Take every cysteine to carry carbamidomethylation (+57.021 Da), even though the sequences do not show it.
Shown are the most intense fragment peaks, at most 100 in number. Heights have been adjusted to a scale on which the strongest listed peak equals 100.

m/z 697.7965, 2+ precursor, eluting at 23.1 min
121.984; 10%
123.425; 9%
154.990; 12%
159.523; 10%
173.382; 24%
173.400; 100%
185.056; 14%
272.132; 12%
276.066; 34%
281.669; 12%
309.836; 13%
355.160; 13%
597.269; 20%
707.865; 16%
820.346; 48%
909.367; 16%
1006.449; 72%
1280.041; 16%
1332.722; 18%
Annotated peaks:
820.346: y8
1006.449: y10
276.066: b2
Peptide: CDISVDDDGSVGR, probability 85%; alternatively none of these, probability 15%
Elemental formula: C53H87N17O25S
Theoretical neutral mass: 1393.5780 Da
Organism: Ferrimicrobium acidiphilum
Cleavage: one end was not made by the enzyme
Residues the ladder does not order: C1-D2, S4-V5, D6-R13

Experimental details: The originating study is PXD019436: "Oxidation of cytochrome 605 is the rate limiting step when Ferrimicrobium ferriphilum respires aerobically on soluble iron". Species of origin: Ferrimicrobium acidiphilum DSM 19497. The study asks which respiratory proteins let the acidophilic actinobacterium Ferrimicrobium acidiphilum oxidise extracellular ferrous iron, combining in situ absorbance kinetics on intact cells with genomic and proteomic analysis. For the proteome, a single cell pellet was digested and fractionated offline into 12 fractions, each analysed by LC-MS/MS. The proteins were cleaved with trypsin. Which instrument and fragmentation? Orbitrap Fusion and HCD.